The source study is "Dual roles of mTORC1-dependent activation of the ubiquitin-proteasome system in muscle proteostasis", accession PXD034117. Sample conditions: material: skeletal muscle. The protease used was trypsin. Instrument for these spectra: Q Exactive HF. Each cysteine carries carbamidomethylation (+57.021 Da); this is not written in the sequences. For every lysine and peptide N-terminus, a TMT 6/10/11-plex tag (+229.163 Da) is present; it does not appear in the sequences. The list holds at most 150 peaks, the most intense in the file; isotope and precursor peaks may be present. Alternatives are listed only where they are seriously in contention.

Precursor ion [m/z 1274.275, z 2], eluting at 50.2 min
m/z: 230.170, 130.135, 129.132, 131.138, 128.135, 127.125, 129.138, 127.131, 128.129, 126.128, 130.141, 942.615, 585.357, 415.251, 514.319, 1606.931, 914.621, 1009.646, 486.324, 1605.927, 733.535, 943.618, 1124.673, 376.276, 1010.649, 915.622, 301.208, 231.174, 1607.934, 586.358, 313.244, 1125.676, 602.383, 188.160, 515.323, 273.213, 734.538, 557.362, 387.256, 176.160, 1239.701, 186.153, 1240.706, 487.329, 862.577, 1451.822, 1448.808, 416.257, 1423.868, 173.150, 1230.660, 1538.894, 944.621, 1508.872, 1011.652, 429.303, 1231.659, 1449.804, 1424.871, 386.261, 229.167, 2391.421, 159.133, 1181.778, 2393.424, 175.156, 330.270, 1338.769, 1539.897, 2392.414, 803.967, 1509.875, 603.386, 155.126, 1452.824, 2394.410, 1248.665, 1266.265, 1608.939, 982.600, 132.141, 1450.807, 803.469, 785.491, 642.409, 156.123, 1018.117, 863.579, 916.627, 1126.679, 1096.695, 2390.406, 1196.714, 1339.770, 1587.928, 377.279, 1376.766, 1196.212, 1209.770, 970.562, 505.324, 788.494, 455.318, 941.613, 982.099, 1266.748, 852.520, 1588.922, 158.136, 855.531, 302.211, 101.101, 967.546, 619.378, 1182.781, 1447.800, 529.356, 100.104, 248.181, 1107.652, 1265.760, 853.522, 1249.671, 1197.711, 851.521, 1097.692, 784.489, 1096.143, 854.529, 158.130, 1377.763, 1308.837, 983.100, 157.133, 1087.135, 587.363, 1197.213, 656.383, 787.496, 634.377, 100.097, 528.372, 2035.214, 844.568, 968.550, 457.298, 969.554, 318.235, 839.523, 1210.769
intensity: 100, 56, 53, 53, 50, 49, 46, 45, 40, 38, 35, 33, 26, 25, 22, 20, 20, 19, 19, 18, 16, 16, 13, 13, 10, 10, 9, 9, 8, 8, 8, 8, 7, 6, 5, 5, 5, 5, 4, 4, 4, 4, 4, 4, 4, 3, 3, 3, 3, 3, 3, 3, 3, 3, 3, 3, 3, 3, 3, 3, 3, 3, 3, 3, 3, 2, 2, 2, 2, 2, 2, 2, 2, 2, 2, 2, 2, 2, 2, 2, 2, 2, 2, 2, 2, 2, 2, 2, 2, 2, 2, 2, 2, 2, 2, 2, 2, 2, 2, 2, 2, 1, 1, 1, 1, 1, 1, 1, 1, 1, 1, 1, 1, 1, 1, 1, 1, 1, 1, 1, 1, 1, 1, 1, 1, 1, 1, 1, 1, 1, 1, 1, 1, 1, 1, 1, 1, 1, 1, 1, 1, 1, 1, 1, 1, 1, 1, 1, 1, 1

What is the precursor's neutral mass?
Result 2546.535 Da; calc: (m/z − 1.00728) × 2.

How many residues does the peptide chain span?
A total of 15 residues.

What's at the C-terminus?
That is lysine (K).

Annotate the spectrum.
376.276 y1 +K, 733.535 y2 +K, 862.577 y3 +E, 1009.646 y4 +F, 1124.673 y5 +D, 1239.701 y6 +D, 1338.769 y7 +V, 1508.872 y9 +GL, 1605.927 y10 +P, 803.469 y10++, 982.099 y11++ +K, 301.208 b1 +A, 415.251 b2 +N, 514.319 b3 +V, 585.357 b4 +A, 942.615 b5 +K, 1096.695 b7 +PG, 1209.770 b8 +L, 1308.837 b9 +V, 1423.868 b10 +D, 1538.894 b11 +D, 844.568 y3-H2O, 1107.652 y5-NH3, 1587.928 y10-H2O, 273.213 a1, 387.256 a2, 486.324 a3, 557.362 a4, 914.621 a5, 1181.778 a8, 1265.760 precursor-NH3++, 429.303 internal AK, 455.318 internal KP, 528.372 internal VAK, 634.377 internal FEK, 230.170 intact tag, 126.128 reporter ion, 127.125 reporter ion, 127.131 reporter ion, 128.129 reporter ion, 128.135 reporter ion, 129.132 reporter ion, 129.138 reporter ion, 130.135 reporter ion, 130.141 reporter ion, 131.138 reporter ion, 132.141 reporter ion iso1, 231.174 intact tag iso1, 302.211 b1 iso1, 377.279 y1 iso1, 416.257 b2 iso1, 487.329 a3 iso1, 515.323 b3 iso1, 586.358 b4 iso1, 587.363 b4 iso2, 734.538 y2 iso1, 803.967 y10++ iso1, 863.579 y3 iso1, 915.622 a5 iso1, 916.627 a5 iso2, 943.618 b5 iso1, 944.621 b5 iso2, 982.600 y11++ iso1, 983.100 y11++ iso2, 1010.649 y4 iso1, 1011.652 y4 iso2, 1097.692 b7 iso1, 1125.676 y5 iso1, 1126.679 y5 iso2, 1182.781 a8 iso1, 1210.769 b8 iso1, 1240.706 y6 iso1, 1266.265 precursor-NH3++ iso1, 1339.770 y7 iso1, 1424.871 b10 iso1, 1509.875 y9 iso1, 1539.897 b11 iso1, 1588.922 y10-H2O iso1, 1606.931 y10 iso1, 1607.934 y10 iso2, 1608.939 y10 iso3

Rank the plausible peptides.
  ANVAKPGLVDDFEKK (confidence 99%)

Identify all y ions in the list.
y1, y2, y3, y4, y5, y6, y7, y9, y10 and y11.

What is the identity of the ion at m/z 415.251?
At m/z 415.251 the ion is b2, which denotes the first 2 residues (AN), charge 1+.

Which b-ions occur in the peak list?
b1, b2, b3, b4, b5, b7, b8, b9, b10 and b11.